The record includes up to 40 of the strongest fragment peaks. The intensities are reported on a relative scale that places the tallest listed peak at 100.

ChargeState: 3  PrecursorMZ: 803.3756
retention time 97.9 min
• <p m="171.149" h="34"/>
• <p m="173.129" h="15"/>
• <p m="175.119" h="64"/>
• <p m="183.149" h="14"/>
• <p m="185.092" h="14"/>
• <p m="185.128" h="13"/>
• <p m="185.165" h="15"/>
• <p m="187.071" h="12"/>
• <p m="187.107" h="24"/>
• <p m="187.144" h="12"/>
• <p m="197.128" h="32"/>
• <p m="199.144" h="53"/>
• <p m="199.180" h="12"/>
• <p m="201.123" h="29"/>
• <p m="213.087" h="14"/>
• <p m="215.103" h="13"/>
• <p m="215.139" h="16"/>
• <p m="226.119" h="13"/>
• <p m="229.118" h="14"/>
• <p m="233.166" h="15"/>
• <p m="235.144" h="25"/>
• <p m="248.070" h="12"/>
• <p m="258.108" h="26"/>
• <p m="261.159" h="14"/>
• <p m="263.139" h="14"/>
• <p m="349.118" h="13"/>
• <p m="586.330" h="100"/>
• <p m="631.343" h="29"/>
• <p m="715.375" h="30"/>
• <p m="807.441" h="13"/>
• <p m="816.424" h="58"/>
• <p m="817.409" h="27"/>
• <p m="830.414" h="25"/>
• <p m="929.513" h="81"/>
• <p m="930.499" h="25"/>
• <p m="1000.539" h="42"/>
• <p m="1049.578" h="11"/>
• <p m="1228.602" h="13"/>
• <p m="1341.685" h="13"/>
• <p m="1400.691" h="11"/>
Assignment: SC(cam)TYYFSVDADVALTEPNSLR
Match confidence: 0.90
Error: +2.0 ppm
Explained intensity: 57%
Backbone bonds with an ion: 9 of 20
Protein match: Procollagen-lysine,2-oxoglutarate 5-dioxygenase 1 (PLOD1, Q02809)
Stretches of unproven order: S1-C2, Y4-V8, D9-V12, P17-L20
Peak annotations:
173.129 → internal SL-CO
175.119 → y(1)
185.128 → internal AL
187.071 → internal DA
187.107 → internal SV
187.144 → internal LT-CO
197.128 → internal LT-H2O
201.123 → internal SL
215.103 → internal VD
215.139 → internal LT
248.070 → b(2)
349.118 → b(3)
586.330 → y(5)
715.375 → y(6)
816.424 → y(7)
929.513 → y(8)
1000.539 → y(9)
1400.691 → y(13)

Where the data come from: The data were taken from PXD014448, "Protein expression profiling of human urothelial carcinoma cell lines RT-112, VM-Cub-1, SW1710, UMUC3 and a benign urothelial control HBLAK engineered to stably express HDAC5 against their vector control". Source organism: Homo sapiens. Sample conditions: strain: SW1710; material: cultured cells; genotype: HDAC5 overexpression (lentiviral); health: urothelial carcinoma; medium: DMEM GlutaMAX with 10% fetal calf serum. Enzyme: trypsin. For these measurements the instrument was Q Exactive and fragmentation was done by HCD.